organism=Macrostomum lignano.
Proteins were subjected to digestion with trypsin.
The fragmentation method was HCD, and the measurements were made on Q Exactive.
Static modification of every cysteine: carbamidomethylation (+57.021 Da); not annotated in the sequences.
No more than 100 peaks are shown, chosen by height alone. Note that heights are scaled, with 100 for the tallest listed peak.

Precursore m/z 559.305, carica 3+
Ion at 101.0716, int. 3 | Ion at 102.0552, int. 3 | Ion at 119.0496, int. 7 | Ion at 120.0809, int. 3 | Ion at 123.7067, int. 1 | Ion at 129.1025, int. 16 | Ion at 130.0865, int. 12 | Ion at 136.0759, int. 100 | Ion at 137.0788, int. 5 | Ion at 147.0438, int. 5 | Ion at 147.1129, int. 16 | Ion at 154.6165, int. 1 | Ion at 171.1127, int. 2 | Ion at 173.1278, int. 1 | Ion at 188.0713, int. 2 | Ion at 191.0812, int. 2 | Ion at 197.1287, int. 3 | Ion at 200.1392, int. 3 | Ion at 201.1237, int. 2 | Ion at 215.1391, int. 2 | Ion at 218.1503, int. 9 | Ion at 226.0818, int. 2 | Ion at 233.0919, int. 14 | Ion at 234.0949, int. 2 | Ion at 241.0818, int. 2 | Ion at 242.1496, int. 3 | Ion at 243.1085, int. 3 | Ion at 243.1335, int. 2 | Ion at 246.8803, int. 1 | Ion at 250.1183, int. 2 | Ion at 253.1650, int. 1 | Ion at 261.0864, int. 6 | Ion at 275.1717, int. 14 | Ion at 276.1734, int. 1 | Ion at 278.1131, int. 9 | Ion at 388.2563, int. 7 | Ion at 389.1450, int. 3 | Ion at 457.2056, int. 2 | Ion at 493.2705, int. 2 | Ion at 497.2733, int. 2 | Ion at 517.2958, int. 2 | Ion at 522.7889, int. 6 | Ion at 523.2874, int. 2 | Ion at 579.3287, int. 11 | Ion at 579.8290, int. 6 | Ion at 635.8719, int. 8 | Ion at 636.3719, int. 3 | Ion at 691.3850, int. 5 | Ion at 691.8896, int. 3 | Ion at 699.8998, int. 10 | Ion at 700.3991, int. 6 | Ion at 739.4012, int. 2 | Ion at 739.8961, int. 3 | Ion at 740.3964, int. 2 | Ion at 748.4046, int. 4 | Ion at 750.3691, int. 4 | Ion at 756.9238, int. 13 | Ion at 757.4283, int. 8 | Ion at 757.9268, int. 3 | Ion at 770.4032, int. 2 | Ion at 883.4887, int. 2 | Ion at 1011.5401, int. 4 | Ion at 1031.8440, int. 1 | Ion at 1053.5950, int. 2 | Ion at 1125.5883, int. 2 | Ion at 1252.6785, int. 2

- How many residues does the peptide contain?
  The peptide has 14 residues.

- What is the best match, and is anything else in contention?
  #1 YNQLLRIEEELGAK - 99%

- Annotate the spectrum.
  136.08 = imm Y, 147.11 = y1, 129.10 = y1-H2O, 275.17 = y3, 756.92 = y13^2, 130.09 = y1-NH3, 579.33 = y10^2, 699.90 = y12^2, 278.11 = b2, 218.15 = y2, 635.87 = y11^2, 757.43 = y13^2+i, 388.26 = y4, 522.79 = y9^2, 700.40 = y12^2+i, 261.09 = b2-NH3, 579.83 = y10^2+i, 137.08 = imm Y+i, 691.39 = y12-NH3^2, 748.40 = y13-NH3^2, 389.15 = b3-NH3, 691.89 = y12-NH3^2+i, 243.11 = NQ internal, 636.37 = y11^2+i, 757.93 = y13^2+2i, 242.15 = QL internal, 101.07 = imm Q, 200.14 = y2-H2O, 102.06 = imm E, 215.14 = IE-CO internal, 523.29 = y9^2+i, 201.12 = y2-NH3, 517.30 = y5, 171.11 = LG internal, 243.13 = IE internal, 250.12 = a2, 276.17 = y3+i

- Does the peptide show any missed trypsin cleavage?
  1, after R6.

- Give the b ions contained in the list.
  b2.

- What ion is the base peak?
  m/z 136.0759: imm Y, the immonium ion of tyrosine.

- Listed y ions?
  y1, y2, y3, y4, y5, y9, y10, y11, y12 and y13.